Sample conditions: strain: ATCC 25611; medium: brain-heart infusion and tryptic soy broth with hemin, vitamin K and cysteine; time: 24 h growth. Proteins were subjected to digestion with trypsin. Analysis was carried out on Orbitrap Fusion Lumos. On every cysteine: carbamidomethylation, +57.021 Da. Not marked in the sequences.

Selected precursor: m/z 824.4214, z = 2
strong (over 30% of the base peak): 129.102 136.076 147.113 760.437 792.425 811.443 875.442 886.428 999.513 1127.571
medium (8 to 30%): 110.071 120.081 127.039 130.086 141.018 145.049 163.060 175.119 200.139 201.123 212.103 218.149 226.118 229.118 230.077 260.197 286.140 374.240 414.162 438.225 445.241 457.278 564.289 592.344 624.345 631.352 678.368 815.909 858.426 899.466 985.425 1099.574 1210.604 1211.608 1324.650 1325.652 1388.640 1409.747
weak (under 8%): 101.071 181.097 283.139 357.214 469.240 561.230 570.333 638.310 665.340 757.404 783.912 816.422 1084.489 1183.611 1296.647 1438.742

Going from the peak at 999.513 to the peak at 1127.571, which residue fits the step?
It works out to 128.058, which fits glutamine (Q) (residue mass 128.059).

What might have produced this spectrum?
VEGDLRSEIQM[Oxidation]NIK
Estimated confidence: secure
Other possibilities: none found

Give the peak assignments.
[(101.071, "imm Q"), (129.102, "y1-H2O"), (130.086, "y1-NH3"), (147.113, "y1"), (201.123, "a2"), (229.118, "b2"), (260.197, "y2"), (286.140, "b3"), (357.214, "y3-NH3"), (374.240, "y3"), (457.278, "y4-CH4SO"), (564.289, "b10^2+"), (592.344, "y10-CH4SO^2+"), (624.345, "y10^2+"), (792.425, "p-CH4SO^2+"), (815.909, "p-NH3^2+"), (858.426, "a8"), (886.428, "b8"), (999.513, "b9"), (1099.574, "a10"), (1127.571, "b10"), (1210.604, "b11-CH4SO"), (1324.650, "b12-CH4SO"), (1325.652, "b12-CH4SO 13C"), (1388.640, "b12")]

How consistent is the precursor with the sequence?
Referenced to the computed m/z of 824.4222, the error is -0.9 ppm.

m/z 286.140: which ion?
The ion at m/z 286.140 is b3, corresponding to the first 3 residues (VEG), charge 1+.